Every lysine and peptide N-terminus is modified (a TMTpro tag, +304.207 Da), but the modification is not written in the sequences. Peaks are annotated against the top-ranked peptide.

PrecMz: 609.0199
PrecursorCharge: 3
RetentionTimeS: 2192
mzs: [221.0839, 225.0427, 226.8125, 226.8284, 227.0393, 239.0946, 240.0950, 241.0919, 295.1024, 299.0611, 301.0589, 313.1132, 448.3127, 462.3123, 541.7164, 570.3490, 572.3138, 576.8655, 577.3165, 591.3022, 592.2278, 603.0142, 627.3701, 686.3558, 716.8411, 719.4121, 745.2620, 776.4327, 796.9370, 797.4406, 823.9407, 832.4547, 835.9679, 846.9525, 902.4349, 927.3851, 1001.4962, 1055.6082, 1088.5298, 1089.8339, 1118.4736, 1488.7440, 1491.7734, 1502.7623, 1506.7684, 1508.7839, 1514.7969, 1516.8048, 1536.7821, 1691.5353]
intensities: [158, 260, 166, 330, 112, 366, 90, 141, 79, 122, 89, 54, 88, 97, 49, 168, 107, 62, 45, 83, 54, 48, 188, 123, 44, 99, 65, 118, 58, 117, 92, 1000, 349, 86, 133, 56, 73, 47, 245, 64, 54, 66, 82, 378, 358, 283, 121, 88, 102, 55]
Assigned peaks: y5 572.3138, y6 +N 686.3558, y8 +SE 902.4349, y9 +V 1001.4962, y10 +S 1088.5298, b3²⁺ +KSV 462.3123, b5²⁺ +SE 570.3490, b6²⁺ +N 627.3701, b8²⁺ +PS 719.4121, b9²⁺ +N 776.4327, p-H2O³⁺ 603.0142
Interpretation: KSVSENPSNVR (prob. 99%)
Share of listed intensity explained: 19% | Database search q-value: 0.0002 | Protein match: Adventurous gliding motility protein U (Bd0417, Q6MQP3) | Taxon: Bdellovibrio bacteriovorus | Observed mass: 1824.038 Da

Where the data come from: The sample analysed here came from Bdellovibrio bacteriovorus HD100. Sample details: strain: HD100 and K-12 MG1655; material: cell pellet; genotype: wild type; medium: Ca/HEPES buffer. Proteolysis: trypsin. Instrument used: Orbitrap Fusion Lumos.